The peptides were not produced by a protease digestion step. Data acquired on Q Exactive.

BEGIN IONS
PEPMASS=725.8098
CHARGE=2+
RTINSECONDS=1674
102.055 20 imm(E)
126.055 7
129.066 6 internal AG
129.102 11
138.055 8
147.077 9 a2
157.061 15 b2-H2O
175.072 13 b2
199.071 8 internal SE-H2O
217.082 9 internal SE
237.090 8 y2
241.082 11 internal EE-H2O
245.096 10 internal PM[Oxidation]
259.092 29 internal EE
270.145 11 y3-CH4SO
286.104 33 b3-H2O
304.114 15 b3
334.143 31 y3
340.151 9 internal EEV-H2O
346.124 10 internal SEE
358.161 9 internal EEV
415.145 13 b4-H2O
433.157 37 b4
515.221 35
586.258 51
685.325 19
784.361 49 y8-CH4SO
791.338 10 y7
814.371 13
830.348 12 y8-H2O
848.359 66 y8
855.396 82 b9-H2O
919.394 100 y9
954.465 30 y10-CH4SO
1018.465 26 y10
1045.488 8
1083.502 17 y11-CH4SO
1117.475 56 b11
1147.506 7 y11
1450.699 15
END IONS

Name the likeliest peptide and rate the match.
{"SSEEVAGGREDPM[Oxidation]A": "firm, 99%"}